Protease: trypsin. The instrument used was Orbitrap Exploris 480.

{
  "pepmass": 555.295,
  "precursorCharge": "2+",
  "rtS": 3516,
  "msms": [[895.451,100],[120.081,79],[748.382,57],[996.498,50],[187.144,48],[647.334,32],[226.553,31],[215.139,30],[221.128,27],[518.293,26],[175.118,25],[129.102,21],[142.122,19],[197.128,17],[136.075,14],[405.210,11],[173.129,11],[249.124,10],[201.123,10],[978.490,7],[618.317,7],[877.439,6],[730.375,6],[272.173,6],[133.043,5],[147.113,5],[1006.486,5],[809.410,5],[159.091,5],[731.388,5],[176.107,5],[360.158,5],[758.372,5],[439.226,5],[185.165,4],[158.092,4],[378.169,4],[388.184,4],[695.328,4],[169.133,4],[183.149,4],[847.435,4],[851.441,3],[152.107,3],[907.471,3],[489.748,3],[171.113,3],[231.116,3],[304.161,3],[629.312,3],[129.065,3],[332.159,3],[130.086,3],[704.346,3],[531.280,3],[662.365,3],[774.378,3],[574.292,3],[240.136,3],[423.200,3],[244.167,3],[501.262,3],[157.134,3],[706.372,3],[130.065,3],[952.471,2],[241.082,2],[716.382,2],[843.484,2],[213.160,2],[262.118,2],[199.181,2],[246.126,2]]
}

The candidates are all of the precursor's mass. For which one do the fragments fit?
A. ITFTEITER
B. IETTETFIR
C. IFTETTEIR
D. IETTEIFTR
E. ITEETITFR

Answer: A (ITFTEITER). Tally of matched b and y ions: 9 for A, 2 for B, 4 for C, 2 for D and 4 for E.

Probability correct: 0.99
Peak identities:
y1 175.118
y2 304.161
y3 405.210
y4 518.293
y5 647.334
y6 748.382
y7 895.451
y8 996.498
b2 215.139
y1-17 158.092
y3-17 388.184
y4-17 501.262
y6-18 730.375
y7-18 877.439
y7-18^2 439.226
y8-18 978.490
y8-18^2 489.748
b2-18 197.128
b5-18 574.292
a2 187.144
int(TF-28) 221.128
int(TF) 249.124
Imm-F 120.081